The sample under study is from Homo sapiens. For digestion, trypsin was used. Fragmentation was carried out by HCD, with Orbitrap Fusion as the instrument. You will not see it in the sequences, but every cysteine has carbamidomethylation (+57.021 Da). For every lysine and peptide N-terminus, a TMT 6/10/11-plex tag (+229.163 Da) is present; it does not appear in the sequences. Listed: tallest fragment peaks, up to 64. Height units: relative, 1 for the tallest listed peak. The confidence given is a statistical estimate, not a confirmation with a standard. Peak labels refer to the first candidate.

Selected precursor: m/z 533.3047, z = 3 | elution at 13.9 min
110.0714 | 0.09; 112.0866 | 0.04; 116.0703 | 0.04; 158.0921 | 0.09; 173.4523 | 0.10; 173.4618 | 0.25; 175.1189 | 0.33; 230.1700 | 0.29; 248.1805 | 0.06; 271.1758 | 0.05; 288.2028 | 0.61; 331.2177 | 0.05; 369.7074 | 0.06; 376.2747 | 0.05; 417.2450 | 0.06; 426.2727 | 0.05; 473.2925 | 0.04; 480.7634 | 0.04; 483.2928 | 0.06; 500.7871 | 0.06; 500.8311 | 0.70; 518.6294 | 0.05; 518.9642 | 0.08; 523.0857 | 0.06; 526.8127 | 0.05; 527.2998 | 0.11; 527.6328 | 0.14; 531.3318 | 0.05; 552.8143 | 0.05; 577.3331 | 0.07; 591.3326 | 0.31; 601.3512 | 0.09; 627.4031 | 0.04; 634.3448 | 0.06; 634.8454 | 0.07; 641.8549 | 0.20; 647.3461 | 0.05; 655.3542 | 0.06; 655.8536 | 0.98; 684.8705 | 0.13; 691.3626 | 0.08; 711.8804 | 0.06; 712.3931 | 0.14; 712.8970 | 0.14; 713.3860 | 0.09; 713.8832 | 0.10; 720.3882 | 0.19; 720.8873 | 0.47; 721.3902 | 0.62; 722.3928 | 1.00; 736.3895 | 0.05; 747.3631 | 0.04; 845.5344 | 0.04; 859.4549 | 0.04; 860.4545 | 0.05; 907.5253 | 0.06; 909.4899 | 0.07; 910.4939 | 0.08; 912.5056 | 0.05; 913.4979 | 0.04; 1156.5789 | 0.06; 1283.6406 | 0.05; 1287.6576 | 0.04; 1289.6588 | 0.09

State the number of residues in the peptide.
Residues: 9.

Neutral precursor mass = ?
Result 1596.892 Da; calc: (m/z − 1.00728) × 3.

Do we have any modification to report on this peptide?
None to report.

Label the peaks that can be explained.
175.12 [y1 +R] | 288.20 [y2 +L] | 417.25 [y3 +E] | 747.36 [y6 +NSE] | 552.81 [y7++ +K] | 634.34 [y8++ +Y] | 331.22 [b1 +T] | 426.27 [b3++ +YK] | 483.29 [b4++ +N] | 526.81 [b5++ +S] | 591.33 [b6++ +E] | 655.85 [b7++ +E] | 712.39 [b8++ +L] | 158.09 [y1-NH3] | 271.18 [y2-NH3] | 647.35 [b7-NH3++] | 527.30 [prec-H2O+++] | 527.63 [prec-NH3+++] | 112.09 [immonium R-NH3] | 230.17 [tag ion] | 634.85 [y8++ iso1] | 712.90 [b8++ iso1]

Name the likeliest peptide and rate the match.
TYKNSEELR (0.99)

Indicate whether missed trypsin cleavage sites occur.
Cleavage did not occur after K3; the total is 1.